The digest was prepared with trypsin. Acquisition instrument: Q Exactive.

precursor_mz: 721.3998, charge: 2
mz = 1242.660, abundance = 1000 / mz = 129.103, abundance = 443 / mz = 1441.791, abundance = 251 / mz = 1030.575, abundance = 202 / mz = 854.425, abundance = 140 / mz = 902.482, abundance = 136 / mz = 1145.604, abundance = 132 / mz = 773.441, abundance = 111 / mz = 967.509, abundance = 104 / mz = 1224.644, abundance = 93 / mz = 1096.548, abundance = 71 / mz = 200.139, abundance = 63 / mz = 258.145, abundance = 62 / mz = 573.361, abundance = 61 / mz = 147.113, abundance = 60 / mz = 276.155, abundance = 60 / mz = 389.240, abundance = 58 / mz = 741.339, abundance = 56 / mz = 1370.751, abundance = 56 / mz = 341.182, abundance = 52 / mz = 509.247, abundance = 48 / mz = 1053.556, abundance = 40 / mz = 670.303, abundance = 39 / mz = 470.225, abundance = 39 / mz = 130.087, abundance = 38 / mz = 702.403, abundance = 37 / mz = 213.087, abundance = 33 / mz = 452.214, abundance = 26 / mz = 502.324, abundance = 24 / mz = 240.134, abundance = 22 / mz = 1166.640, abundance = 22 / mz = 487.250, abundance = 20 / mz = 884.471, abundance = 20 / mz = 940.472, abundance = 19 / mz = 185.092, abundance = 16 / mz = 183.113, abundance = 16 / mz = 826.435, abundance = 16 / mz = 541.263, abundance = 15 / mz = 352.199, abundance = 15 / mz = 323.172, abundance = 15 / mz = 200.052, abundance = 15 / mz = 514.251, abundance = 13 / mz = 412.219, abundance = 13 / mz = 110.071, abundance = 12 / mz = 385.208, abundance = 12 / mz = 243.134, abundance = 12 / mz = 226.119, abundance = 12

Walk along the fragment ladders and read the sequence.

A neutral mass of 1440.785 Da follows from the precursor at m/z 721.3998 with charge 2+.

The y ions, taken from the C-terminus, build up from water plus a proton (19.018):
y1 147.113: +128.095 = K
y2 276.155: +129.042 = E
y3 389.240: +113.085 = L/I
y4 502.324: +113.084 = L/I
y5 573.361: +71.037 = A
y6 702.403: +129.042 = E
y7 773.441: +71.038 = A
y8 902.482: +129.041 = E
y9 1030.575: +128.093 = K
y10 1145.604: +115.029 = D
y11 1242.660: +97.056 = P
y12 1370.751: +128.091 = K
From: last y ion; to: whole peptide (MH+); difference: 71.04 = A

b ions, from the N-terminus, starting at a proton (1.007):
b2 200.139: +199.132 = a gap that may be A + K (this step gives no order)
b4 412.219: +212.080 = a gap that may be D + P (this step gives no order)
b? 940.472: +528.253 = an unassigned stretch
b? 1053.556: +113.084 = L/I
b? 1166.640: +113.084 = L/I
From the final b ion to the full peptide (MH+, water subtracted): 257.14 = a gap that may be E + K, or R + T (this step gives no order)

With a calculated mass of 1440.782 Da, AKPDKEAEALLEK is the matched peptide. The mass differences alone cannot distinguish L from I.

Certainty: 0.99
Interpreted peaks: 129.103 (y1-H2O); 130.087 (y1-NH3); 147.113 (y1); 183.113 (b2-NH3); 185.092 (PD-CO internal); 200.139 (b2); 213.087 (PD internal); 243.134 (LE internal); 258.145 (y2-H2O); 276.155 (y2); 341.182 (KPD internal); 385.208 (AEAL internal); 389.240 (y3); 412.219 (b4); 470.225 (PDKE internal); 502.324 (y4); 541.263 (PDKEA internal); 573.361 (y5); 670.303 (PDKEAE internal); 702.403 (y6); 773.441 (y7); 884.471 (y8-H2O); 902.482 (y8); 940.472 (b9); 1030.575 (y9); 1053.556 (b10); 1145.604 (y10); 1166.640 (b11); 1224.644 (y11-H2O); 1242.660 (y11); 1370.751 (y12); 1441.791 (precursor)